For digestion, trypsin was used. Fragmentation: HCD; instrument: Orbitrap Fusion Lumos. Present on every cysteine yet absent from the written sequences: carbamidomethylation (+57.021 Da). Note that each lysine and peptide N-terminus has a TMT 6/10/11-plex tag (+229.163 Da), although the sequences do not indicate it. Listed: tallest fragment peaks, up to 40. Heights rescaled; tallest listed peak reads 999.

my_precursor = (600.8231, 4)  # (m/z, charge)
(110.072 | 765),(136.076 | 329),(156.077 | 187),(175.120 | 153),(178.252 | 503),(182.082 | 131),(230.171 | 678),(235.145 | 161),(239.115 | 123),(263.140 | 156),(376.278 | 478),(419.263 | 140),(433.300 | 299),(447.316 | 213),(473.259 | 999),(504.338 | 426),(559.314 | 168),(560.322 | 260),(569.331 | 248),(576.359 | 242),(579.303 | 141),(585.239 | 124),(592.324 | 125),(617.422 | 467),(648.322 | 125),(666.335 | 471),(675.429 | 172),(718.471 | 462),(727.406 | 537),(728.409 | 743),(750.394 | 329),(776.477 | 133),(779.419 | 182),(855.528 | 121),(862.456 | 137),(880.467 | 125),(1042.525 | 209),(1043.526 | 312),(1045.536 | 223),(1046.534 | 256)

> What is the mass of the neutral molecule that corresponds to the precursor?
2399.263 Da, obtained as 4 × (m/z − 1.00728).

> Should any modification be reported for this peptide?
No, none to report.

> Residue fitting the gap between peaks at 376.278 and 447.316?
The residue matching the gap of 71.038 is alanine (A), residue mass 71.037.

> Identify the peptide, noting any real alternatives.
YEGSITIGGHENHTVEAK [0.99]

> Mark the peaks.
110.072: immonium H
136.076: immonium Y
230.171: whole tag
376.278: y1
447.316: y2
576.359: y3
579.303: b3
648.322: b4-H2O
666.335: b4
675.429: y4
776.477: y5
779.419: b5
862.456: b6-H2O
880.467: b6